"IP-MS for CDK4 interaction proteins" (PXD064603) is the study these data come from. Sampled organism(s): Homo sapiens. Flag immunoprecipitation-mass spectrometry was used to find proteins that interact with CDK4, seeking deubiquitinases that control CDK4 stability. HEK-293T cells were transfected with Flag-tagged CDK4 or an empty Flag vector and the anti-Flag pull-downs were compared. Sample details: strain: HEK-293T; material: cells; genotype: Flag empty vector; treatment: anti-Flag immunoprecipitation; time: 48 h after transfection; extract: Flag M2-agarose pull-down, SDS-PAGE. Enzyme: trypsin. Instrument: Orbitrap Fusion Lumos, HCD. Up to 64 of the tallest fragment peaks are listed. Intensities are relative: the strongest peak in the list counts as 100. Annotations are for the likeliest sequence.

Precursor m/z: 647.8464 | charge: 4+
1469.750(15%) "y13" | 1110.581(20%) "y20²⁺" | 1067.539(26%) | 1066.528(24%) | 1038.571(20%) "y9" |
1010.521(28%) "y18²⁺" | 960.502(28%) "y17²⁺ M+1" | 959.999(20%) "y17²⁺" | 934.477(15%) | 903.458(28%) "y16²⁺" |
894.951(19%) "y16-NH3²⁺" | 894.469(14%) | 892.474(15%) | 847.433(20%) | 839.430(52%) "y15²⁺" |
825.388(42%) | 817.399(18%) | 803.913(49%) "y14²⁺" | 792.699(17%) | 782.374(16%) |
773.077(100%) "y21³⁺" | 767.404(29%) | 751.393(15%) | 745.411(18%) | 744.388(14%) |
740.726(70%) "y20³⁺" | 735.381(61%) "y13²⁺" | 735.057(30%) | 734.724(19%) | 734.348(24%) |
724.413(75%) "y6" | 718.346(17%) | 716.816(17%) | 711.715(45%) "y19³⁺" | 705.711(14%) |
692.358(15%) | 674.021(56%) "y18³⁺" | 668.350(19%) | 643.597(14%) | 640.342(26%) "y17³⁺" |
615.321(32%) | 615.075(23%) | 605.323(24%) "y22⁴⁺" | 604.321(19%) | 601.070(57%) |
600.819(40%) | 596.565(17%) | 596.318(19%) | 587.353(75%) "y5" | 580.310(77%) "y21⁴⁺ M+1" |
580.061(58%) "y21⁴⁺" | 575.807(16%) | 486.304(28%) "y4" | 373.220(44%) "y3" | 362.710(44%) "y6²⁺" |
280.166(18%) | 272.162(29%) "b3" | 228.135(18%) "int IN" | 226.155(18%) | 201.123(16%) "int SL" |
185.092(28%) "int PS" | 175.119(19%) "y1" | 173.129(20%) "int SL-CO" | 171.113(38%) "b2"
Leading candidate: LGTPSLTLQAHSC[+71.0371]GINSLHTLPTR
ID confidence: likely
Neutral mass: 2587.356 Da